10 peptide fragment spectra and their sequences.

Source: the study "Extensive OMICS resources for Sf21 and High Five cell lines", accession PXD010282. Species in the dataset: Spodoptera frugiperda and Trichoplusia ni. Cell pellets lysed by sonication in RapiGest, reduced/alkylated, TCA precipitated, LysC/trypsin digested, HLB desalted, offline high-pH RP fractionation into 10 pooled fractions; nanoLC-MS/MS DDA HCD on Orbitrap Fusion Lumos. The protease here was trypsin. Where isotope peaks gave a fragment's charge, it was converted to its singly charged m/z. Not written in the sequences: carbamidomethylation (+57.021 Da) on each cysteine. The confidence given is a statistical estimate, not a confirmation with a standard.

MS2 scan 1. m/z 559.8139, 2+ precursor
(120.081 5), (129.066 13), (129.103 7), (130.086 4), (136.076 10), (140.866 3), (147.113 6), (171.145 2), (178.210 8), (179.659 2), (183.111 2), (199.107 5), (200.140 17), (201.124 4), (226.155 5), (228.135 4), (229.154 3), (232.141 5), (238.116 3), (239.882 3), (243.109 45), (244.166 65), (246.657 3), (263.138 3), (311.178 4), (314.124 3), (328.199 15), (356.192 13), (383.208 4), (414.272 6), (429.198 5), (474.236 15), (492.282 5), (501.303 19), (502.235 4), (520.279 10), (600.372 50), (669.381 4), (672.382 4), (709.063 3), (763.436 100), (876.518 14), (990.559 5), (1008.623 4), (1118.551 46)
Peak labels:
147.113 → y1 +K
244.166 → y2 +P
414.272 → y4 +GL
501.303 → y5 +S
600.372 → y6 +V
763.436 → y7 +Y
876.518 → y8 +L
990.559 → y9 +N
129.066 → b2 +GA
243.109 → b3 +N
356.192 → b4 +L
129.103 → y1-H2O
130.086 → y1-NH3
226.155 → y2-H2O
502.235 → b5-NH3
328.199 → a4
200.140 → internal-NL-CO
228.135 → internal-NL
263.138 → internal-YV
136.076 → imm. Y
Likeliest peptide: GANLYVSGLPK (0.99)
Formula: C51H83N13O15 | Matched intensity: 72% | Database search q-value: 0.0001

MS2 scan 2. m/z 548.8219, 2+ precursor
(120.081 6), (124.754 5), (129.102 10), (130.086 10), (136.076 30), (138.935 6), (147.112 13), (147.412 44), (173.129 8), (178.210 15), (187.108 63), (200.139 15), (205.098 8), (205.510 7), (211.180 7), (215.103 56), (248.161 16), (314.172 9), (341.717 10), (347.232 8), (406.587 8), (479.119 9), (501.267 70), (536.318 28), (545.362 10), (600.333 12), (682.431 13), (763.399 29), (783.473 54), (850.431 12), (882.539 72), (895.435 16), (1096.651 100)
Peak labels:
147.112 → y1 +K
248.161 → y2 +T
347.232 → y3 +V
545.362 → y5 +VV
682.431 → y6 +H
341.717 → y6^2
783.473 → y7 +T
882.539 → y8 +V
215.103 → b2 +DV
314.172 → b3 +V
129.102 → y1-H2O
130.086 → y1-NH3
187.108 → a2
Likeliest peptide: DVVTHVVVTK (0.99)
Formula: C49H85N13O15 | Matched intensity: 44% | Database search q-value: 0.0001 | Species: Trichoplusia ni

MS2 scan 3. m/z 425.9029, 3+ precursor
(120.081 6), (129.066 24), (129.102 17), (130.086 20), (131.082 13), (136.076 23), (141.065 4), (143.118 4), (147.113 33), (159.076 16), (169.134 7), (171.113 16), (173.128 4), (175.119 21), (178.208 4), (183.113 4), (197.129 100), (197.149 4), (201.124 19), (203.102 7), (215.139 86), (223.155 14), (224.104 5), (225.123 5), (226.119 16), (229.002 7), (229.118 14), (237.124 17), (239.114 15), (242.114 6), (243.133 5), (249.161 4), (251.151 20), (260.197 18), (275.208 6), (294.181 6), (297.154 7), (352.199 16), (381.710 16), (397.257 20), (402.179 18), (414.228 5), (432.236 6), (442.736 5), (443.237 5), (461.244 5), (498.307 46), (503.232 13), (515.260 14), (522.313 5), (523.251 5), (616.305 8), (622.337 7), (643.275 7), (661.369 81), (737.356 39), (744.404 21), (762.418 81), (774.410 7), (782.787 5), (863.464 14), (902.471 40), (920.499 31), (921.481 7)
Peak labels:
147.113 → y1 +K
260.197 → y2 +I
397.257 → y3 +H
498.307 → y4 +T
661.369 → y5 +Y
762.418 → y6 +T
381.710 → y6^2
863.464 → y7 +T
432.236 → y7^2
920.499 → y8 +G
243.133 → b2 +EI
129.102 → y1-H2O
130.086 → y1-NH3
744.404 → y6-H2O
902.471 → y8-H2O
225.123 → b2-H2O
215.139 → a2
131.082 → internal-GT-CO
141.065 → internal-GT-H2O
143.118 → internal-LG-CO
159.076 → internal-GT
171.113 → internal-LG
203.102 → internal-TT
223.155 → internal-HI-CO
239.114 → internal-TH
251.151 → internal-HI
352.199 → internal-THI
402.179 → internal-YTH
515.260 → internal-YTHI
136.076 → imm. Y
Likeliest peptide: EILGTTYTHIK (0.99)
Formula: C58H94N14O18 | Matched intensity: 64% | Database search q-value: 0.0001 | Species: Trichoplusia ni

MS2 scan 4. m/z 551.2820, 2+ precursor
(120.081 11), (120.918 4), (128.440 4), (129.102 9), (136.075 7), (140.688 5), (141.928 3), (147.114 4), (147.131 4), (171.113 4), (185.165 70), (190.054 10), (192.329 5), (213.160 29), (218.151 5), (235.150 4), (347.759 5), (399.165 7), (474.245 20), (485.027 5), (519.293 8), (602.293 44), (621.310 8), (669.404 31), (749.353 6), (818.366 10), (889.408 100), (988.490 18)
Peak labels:
147.114 → y1 +K
602.293 → y5
818.366 → y7 +SE
889.408 → y8 +A
988.490 → y9 +V
213.160 → b2 +IV
129.102 → y1-H2O
185.165 → a2
171.113 → internal-VA
399.165 → internal-PWD
Likeliest peptide: IVASEPWDGK (0.99)
Formula: C50H76N12O16 | Matched intensity: 67% | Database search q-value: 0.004 | Species: Trichoplusia ni

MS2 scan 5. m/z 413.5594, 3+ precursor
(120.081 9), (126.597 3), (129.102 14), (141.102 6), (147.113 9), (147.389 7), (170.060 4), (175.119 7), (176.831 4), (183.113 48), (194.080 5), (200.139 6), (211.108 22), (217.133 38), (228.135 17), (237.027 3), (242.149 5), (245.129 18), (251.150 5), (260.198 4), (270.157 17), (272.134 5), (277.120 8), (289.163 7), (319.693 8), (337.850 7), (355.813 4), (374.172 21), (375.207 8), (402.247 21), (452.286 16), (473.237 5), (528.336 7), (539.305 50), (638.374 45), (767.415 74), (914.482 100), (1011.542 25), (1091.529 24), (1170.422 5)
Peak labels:
175.119 → y1 +R
289.163 → y2 +N
402.247 → y3 +I
539.305 → y4 +H
270.157 → y4^2
638.374 → y5 +V
319.693 → y5^2
767.415 → y6 +E
914.482 → y7 +F
1011.542 → y8 +P
337.850 → y8^3
228.135 → b2 +LN
272.134 → y2-NH3
375.207 → y6-H2O^2
211.108 → b2-NH3
200.139 → a2
217.133 → internal-PF-CO
245.129 → internal-PF
251.150 → internal-HI
277.120 → internal-FE
374.172 → internal-PFE
473.237 → internal-PFEV
120.081 → imm. F
Likeliest peptide: LNPFEVHINR (0.99)
Formula: C56H87N17O15 | Matched intensity: 76% | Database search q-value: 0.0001

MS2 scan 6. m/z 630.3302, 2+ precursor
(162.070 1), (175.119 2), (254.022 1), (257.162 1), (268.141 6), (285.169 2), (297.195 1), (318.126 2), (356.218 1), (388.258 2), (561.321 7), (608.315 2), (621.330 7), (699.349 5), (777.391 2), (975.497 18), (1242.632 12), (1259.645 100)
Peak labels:
175.119 → y1 +R
561.321 → y4 +IIC
777.391 → y6 +TD
975.497 → y8 +PT
285.169 → b2 +QR
699.349 → b6
318.126 → y2-NH3
268.141 → b2-NH3
621.330 → p-H2O^2
Likeliest peptide: QRPTTDIICR (0.90)
Formula: C51H90N18O17S | Matched intensity: 29% | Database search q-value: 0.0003 | Species: Trichoplusia ni

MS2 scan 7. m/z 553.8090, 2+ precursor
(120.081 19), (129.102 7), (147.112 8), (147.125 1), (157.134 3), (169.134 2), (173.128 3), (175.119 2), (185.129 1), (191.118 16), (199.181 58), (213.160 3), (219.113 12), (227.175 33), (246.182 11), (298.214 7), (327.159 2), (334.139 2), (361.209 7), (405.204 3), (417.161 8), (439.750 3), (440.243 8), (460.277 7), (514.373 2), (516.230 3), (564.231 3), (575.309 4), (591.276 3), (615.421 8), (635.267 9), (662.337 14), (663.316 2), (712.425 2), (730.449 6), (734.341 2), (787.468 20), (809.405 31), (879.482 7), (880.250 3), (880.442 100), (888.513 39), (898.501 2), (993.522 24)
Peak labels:
147.112 → y1 +K
246.182 → y2 +V
361.209 → y3 +D
460.277 → y4 +V
575.309 → y5 +D
662.337 → y6 +S
809.405 → y7 +F
405.204 → y7^2
880.442 → y8 +A
993.522 → y9 +L
227.175 → b2 +IL
298.214 → b3 +A
129.102 → y1-H2O
199.181 → a2
157.134 → internal-LA-CO
185.129 → internal-LA
191.118 → internal-AF-CO
219.113 → internal-AF
417.161 → internal-SDVD
120.081 → imm. F
Likeliest peptide: ILAFSDVDVK (0.99)
Formula: C51H83N11O16 | Matched intensity: 73% | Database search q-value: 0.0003 | Species: Trichoplusia ni

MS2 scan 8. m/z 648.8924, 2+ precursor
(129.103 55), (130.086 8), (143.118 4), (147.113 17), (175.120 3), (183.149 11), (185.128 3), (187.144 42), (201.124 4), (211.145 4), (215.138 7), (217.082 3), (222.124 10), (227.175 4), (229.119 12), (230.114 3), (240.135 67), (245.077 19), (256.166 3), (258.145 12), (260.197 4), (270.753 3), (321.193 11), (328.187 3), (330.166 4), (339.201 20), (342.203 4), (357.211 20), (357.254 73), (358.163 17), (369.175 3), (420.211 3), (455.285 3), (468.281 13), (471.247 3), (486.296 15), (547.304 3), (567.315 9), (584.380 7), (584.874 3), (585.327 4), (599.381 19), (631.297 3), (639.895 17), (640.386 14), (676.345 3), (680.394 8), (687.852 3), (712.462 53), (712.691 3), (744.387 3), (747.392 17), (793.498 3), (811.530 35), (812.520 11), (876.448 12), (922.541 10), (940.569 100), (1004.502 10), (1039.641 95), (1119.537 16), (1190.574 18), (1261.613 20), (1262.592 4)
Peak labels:
147.113 → y1 +K
260.197 → y2 +I
357.254 → y3 +P
486.296 → y4 +E
599.381 → y5 +L
712.462 → y6 +L
811.530 → y7 +V
940.569 → y8 +E
1039.641 → y9 +V
584.380 → y10^2 +K
258.145 → b2 +EK
357.211 → b3 +V
585.327 → b5 +EV
129.103 → y1-H2O
130.086 → y1-NH3
468.281 → y4-H2O
240.135 → b2-H2O
339.201 → b3-H2O
567.315 → b5-H2O
680.394 → b6-H2O
793.498 → b7-H2O
922.541 → b8-H2O
639.895 → p-H2O^2
640.386 → p-NH3^2
183.149 → internal-PI-CO
201.124 → internal-VE-CO
211.145 → internal-PI
227.175 → internal-LL
229.119 → internal-VE
328.187 → internal-VEV
342.203 → internal-EVL
455.285 → internal-EVLL
Likeliest peptide: EKVEVLLEPIK (0.99)
Formula: C60H105N13O18 | Matched intensity: 73% | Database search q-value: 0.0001 | Species: Trichoplusia ni

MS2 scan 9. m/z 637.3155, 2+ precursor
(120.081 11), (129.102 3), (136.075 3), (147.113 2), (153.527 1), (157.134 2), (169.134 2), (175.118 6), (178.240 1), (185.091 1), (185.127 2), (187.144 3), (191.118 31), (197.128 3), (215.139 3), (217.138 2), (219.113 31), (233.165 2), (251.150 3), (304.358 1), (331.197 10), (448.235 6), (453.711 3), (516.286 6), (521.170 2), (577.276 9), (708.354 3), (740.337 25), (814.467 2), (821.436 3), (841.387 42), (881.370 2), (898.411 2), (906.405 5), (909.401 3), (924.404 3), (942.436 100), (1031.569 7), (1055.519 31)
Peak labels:
175.118 → y1 +R
448.235 → y3 +CL
577.276 → y4 +E
740.337 → y5 +Y
841.387 → y6 +T
942.436 → y7 +T
1055.519 → y8 +I
219.113 → b2 +AF
516.286 → b5-H2O
191.118 → a2
187.144 → internal-IT-CO
197.128 → internal-IT-H2O
215.139 → internal-IT
120.081 → imm. F
136.075 → imm. Y
Likeliest peptide: AFITTYECLR (0.99)
Formula: C57H88N14O17S | Matched intensity: 82% | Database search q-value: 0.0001

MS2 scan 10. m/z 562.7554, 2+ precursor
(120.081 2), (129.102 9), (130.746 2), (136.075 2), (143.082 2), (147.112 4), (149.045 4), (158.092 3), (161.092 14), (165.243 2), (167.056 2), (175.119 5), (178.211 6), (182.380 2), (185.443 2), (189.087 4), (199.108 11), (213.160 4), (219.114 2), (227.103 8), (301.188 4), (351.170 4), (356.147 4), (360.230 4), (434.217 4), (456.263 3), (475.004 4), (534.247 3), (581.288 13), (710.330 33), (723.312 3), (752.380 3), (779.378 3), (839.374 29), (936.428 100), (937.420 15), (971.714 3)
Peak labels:
175.119 → y1 +R
434.217 → y3 +MQ
581.288 → y4 +F
710.330 → y5 +E
839.374 → y6 +E
936.428 → y7 +P
189.087 → b2 +TS
158.092 → y1-NH3
161.092 → a2
199.108 → internal-PE-CO
227.103 → internal-PE
356.147 → internal-PEE
120.081 → imm. F
Likeliest peptide: TSPEEFMQR (0.99)
Formula: C47H73N13O17S | Matched intensity: 72% | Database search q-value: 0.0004 | Species: Spodoptera frugiperda